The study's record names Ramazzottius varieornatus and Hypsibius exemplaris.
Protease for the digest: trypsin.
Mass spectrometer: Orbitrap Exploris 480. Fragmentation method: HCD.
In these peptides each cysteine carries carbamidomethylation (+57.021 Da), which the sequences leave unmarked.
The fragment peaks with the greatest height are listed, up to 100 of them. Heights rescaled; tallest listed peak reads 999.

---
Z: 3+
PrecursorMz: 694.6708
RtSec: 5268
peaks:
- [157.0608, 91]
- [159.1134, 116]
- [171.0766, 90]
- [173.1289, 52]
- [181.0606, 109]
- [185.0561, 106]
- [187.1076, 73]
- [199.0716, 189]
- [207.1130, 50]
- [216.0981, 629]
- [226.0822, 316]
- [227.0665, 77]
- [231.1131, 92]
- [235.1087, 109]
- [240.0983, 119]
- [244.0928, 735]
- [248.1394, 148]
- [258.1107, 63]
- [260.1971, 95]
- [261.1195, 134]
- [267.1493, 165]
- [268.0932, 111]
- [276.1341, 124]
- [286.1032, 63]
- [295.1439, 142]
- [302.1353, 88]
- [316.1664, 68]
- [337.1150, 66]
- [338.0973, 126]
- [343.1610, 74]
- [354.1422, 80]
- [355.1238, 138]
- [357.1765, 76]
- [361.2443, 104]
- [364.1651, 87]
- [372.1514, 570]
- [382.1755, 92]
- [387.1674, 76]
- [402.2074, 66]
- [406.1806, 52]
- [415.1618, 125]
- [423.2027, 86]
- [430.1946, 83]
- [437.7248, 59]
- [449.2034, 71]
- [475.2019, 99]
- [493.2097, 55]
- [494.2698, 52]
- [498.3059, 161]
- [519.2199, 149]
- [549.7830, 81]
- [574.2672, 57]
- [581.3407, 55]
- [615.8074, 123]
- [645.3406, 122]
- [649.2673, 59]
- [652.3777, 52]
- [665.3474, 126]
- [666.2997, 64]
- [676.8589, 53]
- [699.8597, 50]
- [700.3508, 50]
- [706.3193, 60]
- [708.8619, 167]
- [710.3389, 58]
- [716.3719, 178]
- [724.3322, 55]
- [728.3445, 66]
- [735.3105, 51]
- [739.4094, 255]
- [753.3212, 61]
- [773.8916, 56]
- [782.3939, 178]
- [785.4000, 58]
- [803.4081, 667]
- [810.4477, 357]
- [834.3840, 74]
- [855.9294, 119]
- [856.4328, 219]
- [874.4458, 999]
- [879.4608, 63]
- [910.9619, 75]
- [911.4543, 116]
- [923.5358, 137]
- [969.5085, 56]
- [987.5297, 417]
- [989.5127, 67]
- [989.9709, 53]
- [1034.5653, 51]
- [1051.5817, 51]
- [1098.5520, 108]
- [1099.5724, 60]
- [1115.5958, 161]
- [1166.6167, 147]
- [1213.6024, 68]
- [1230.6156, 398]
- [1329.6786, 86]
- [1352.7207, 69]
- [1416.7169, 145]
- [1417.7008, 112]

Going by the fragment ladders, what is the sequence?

The precursor at m/z 694.6708, charge 3+, has a neutral mass of 2080.991 Da.

y series, read from the C-terminus, starting from water plus a proton (19.018):
y2 260.1971: +241.1793 = a gap that fits K + L/I (order open)
y3 361.2443: +101.0472 = T
y4 498.3059: +137.0616 = H
y5 645.3406: +147.0347 = M(+15.99)
y6 716.3719: +71.0313 = A
y7 803.4081: +87.0362 = S
y8 874.4458: +71.0377 = A
y9 987.5297: +113.0839 = L/I
y10 1115.5958: +128.0661 = Q
y11 1230.6156: +115.0198 = D
y12 1329.6786: +99.0630 = V
y13 1416.7169: +87.0383 = S
The whole peptide (MH+) lies 665.28 above the last y ion, matching a gap that this step does not resolve

b ladder, read from the N-terminal end, beginning with a proton (1.007):
b2 244.0928: +243.0855 = a gap that fits D + Q, or E + N, or G + W (order open)
b3 372.1514: +128.0586 = Q
b4 519.2199: +147.0685 = F
b6 753.3212: +234.1013 = a gap that fits A + Y, or F + S, or H + P (order open)

b 519.2199 plus y 1416.7169 differs from the neutral mass plus two protons by 147.07 = F

Putting the steps together: [gap 243.0855]QFFSVDQLASAM(+15.99)HT[gap 241.1793]. This is not a full sequence. I and L are not distinguished.

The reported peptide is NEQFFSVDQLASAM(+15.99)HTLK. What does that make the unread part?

243.0855 = NE (calculated 243.086)
241.1793 = LK (calculated 241.179)
Whole peptide: calculated 2080.989 Da, measured 2080.991.

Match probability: 99%
Annotation: int. SV-CO 159.11, int. SV 187.11, int. FS-CO 207.11, a2 216.10, b2-H2O 226.08, b2-NH3 227.07, int. FS 235.11, int. EQ-H2O 240.10, b2 244.09, int. QF-CO 248.14, int. EQ 258.11, y2 260.20, int. FF-CO 267.15, int. QF 276.13, int. FF 295.14, int. SVD 302.14, int. VDQ 343.16, b3-H2O 354.14, b3-NH3 355.12, int. DQL 357.18, y3 361.24, int. FFS-H2O 364.17, b3 372.15, int. FFS 382.18, y7 2+ 402.21, int. QFF 423.20, int. SVDQ 430.19, y8 2+ 437.72, int. FSVD 449.20, y9 2+ 494.27, y4 498.31, b4 519.22, y10-NH3 2+ 549.78, y5-CH4SO 581.34, y11 2+ 615.81, y5 645.34, b5-NH3 649.27, y6-CH4SO 652.38, y12 2+ 665.35, y13-CH4SO 2+ 676.86, y13-H2O 2+ 699.86, y13-NH3 2+ 700.35, y13 2+ 708.86, y6 716.37, b6-H2O 735.31, y7-CH4SO 739.41, b6 753.32, y14 2+ 782.39, y7-H2O 785.40, y7 803.41, y8-CH4SO 810.45, b7-H2O 834.38, y15 2+ 855.93, y8-H2O 856.43, y8 874.45, y16-H2O 2+ 910.96, y16-NH3 2+ 911.45, y9-CH4SO 923.54, y9 987.53, y10-NH3 1098.55, y10 1115.60, y11-CH4SO 1166.62, y11 1230.62, y12 1329.68, y13-CH4SO 1352.72, y13 1416.72